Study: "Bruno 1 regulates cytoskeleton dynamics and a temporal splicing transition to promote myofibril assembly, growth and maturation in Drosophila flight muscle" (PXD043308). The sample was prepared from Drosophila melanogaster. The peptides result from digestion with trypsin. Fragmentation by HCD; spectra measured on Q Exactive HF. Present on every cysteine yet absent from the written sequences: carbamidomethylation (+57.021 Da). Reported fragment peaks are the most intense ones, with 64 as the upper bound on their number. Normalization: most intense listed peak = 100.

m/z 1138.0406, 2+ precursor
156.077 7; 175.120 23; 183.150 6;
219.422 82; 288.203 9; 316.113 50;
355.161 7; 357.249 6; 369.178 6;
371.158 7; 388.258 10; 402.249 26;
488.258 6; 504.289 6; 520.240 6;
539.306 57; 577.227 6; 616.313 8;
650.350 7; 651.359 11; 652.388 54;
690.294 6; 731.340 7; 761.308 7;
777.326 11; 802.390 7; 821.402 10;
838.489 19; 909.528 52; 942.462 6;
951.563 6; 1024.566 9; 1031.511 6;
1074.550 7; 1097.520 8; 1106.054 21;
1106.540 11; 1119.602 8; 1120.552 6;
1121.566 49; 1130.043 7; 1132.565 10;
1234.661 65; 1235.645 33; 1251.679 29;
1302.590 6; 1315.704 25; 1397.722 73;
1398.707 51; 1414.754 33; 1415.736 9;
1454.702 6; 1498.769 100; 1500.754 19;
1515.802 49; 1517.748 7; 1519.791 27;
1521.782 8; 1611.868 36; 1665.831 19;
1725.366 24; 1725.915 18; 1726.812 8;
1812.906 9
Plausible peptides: unknown
Measured neutral mass: 2274.067 Da